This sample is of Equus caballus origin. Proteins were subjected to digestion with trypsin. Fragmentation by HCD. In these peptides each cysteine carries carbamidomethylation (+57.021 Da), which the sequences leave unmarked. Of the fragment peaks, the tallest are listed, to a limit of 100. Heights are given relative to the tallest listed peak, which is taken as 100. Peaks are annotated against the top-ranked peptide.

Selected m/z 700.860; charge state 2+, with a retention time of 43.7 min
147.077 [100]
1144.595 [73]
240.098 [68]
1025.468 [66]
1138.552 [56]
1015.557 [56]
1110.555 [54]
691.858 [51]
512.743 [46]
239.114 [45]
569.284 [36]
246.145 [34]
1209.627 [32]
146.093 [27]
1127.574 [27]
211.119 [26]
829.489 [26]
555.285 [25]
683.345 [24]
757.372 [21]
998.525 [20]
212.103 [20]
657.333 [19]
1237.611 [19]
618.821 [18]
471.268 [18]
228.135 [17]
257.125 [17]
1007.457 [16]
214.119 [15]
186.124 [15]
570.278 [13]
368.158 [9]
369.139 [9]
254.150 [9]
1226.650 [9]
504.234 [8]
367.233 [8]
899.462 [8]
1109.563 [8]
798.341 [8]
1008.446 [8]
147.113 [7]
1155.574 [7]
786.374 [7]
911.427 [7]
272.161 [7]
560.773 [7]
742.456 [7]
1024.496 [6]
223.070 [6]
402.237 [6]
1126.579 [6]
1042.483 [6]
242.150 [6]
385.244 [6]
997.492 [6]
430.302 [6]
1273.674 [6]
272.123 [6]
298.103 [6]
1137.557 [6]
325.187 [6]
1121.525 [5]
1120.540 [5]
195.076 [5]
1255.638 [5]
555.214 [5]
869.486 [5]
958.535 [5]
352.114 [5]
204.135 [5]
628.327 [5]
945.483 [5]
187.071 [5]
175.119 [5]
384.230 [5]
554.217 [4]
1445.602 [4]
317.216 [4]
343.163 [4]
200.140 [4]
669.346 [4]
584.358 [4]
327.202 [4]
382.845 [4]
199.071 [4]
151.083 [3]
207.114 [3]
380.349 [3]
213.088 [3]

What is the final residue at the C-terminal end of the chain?
Glutamine (Q).

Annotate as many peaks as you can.
147.077: y_1+
1144.595: y_10+
240.098: b_2-NH3+
1025.468: b_9-NH3+
1138.552: b_10-NH3+
1015.557: y_9+
691.858: precursor-H2O++
512.743: b_9-H2O++
239.114: b_2-H2O+
569.284: b_10-H2O++
246.145: y_2+
1127.574: y_10-NH3+
829.489: y_7+
998.525: y_9-NH3+
1237.611: b_11-NH3+
618.821: b_11-H2O++
471.268: internal-SRLN
228.135: y_2-H2O+
257.125: b_2+
368.158: b_3-H2O+
369.139: b_3-NH3+
798.341: b_7-NH3+
1155.574: b_10+
911.427: b_8-NH3+
742.456: y_6+
1126.579: y_10-H2O+
1042.483: b_9+
1137.557: b_10-H2O+
1255.638: y_11-NH3+
958.535: y_8+
187.071: internal-EG
554.217: b_5-H2O+
327.202: internal-NLV

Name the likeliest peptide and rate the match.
{"QQEGESRLNLVQ": "99%"}

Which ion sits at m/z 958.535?
Identity of m/z 958.535: y_8+ - the last 8 residues (ESRLNLVQ), charge 1+.

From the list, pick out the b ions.
b2, b9 and b10.

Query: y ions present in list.
y1, y2, y6, y7, y8, y9 and y10.

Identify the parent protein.
L-lactate dehydrogenase (LDHA, A0A9L0S7B8), residues 194 to 205; the same sequence is also encoded elsewhere (other genes: 2).